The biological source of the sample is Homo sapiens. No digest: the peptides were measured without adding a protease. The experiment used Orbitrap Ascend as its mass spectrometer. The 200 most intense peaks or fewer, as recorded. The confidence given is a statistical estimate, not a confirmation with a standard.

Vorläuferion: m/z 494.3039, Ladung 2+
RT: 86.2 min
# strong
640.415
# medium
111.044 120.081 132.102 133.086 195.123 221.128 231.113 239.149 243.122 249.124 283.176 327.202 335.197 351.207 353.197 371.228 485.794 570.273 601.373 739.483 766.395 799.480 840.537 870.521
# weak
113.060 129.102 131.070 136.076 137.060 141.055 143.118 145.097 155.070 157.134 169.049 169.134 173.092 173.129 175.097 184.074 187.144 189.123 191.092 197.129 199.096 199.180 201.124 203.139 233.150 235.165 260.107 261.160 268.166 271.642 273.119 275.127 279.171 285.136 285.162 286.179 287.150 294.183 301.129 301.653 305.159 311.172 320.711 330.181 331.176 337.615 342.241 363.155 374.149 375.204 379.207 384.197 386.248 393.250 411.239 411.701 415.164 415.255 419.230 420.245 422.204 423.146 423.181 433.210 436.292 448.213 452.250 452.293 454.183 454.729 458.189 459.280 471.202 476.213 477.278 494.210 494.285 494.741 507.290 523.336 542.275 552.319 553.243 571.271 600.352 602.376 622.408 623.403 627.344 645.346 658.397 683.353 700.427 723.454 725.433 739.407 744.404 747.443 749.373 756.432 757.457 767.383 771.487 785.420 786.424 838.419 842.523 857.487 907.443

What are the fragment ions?
189.123 [y2] | 640.415 [y6] | 320.711 [y6 2+] | 739.483 [y7] | 840.537 [y8] | 249.124 [b2] | 799.480 [b7] | 870.521 [b8] | 231.113 [b2-H2O] | 330.181 [b3-H2O] | 221.128 [a2] | 771.487 [a7] | 842.523 [a8] | 485.794 [p-NH3 2+] | 523.336 [internal PRVVA] | 120.081 [immonium F]

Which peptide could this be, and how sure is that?
#1 FTVPRVVAV | 99%

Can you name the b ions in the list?
b2, b7 and b8.

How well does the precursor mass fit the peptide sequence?
The computed m/z is 494.3029; the error is therefore +2.0 ppm.